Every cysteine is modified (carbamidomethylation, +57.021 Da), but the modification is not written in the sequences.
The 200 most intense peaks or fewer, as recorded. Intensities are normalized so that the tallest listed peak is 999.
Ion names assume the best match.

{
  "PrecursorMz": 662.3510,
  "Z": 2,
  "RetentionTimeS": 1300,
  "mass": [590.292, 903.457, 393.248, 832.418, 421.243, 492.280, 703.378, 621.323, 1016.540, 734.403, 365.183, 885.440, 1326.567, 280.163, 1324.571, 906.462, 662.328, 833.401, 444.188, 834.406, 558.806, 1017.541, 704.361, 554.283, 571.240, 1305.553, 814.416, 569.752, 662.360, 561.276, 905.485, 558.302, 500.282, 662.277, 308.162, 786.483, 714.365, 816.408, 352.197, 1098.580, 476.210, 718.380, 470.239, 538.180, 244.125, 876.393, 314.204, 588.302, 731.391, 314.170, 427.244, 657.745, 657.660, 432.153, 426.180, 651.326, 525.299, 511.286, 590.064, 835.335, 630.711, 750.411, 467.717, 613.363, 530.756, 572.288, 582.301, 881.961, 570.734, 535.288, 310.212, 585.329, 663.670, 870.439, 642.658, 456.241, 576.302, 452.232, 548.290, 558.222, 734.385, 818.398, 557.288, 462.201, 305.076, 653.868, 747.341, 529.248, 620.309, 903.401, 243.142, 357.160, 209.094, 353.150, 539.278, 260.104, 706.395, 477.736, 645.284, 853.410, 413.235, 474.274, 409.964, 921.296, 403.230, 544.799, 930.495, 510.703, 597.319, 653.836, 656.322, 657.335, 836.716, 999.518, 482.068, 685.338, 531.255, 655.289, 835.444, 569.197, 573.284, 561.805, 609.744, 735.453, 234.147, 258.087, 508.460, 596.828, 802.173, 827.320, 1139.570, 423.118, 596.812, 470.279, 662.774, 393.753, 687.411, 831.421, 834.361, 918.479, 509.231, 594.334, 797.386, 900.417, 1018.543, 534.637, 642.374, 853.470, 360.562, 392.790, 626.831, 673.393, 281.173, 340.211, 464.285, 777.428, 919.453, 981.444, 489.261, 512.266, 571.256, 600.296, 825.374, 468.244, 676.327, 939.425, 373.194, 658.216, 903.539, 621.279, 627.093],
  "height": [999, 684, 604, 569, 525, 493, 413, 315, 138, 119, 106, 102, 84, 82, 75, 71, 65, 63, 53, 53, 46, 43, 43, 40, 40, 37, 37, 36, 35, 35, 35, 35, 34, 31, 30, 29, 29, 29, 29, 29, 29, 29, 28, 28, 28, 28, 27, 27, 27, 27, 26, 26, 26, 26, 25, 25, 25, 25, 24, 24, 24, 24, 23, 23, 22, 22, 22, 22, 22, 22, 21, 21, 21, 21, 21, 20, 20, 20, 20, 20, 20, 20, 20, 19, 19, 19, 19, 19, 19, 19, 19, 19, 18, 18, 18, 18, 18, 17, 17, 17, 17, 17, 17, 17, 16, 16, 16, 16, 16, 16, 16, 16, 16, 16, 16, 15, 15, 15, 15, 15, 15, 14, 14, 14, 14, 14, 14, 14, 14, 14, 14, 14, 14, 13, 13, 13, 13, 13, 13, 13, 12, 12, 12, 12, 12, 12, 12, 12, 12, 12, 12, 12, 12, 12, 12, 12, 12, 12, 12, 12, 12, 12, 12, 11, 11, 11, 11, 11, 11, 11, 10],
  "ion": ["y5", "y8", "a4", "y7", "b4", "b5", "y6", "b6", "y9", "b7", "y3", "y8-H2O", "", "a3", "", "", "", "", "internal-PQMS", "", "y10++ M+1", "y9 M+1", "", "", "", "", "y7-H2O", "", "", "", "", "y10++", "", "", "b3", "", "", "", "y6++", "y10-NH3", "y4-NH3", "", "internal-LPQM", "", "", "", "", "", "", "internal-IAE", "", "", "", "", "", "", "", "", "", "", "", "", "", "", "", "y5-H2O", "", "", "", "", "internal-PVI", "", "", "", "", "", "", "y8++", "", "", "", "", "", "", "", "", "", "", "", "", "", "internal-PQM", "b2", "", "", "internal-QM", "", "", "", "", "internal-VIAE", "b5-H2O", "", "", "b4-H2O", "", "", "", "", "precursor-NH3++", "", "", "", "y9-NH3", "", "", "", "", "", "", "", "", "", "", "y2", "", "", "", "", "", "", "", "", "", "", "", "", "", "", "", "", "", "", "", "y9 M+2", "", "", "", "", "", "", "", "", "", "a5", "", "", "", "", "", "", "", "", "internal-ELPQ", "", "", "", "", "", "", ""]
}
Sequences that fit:
  [Gln->pyro-Glu]-QPVIAELPQMSK - 99%
Modifications: cyclisation to pyroglutamate on the N-terminus
Elemental formula: C59H98N14O18S
Monoisotopic mass: 1322.6904 Da
Explained intensity: 67%
Bond coverage: 8 of 11
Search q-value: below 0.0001
Source protein: non-specific protein-tyrosine kinase (Amuc_2078, B2UPB6)
Location: 541-552
Species: Akkermansia muciniphila
Precursor neutral mass: 1322.687 Da
Order taken from the database: Q1-P2, P8-Q9, S11-K12

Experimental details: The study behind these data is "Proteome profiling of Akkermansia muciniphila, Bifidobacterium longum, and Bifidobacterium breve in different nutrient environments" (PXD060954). Sample: Akkermansia muciniphila ATCC BAA-835. The study asks how glycans shape growth and protein expression of Akkermansia muciniphila, Bifidobacterium breve and Bifidobacterium longum in monoculture and pairwise co-culture. Cultures were grown anaerobically for 24 h in BHI base medium alone or with glucose + N-acetylglucosamine, mucin or arabinoxylan, with three biological replicates each, and analysed by label-free proteomics. Sample details: strain: ATCC BAA-835; treatment: monoculture; medium: BHI base medium; material: cell pellet; time: 24 h. Protease for the digest: trypsin. MS instrument: timsTOF Pro.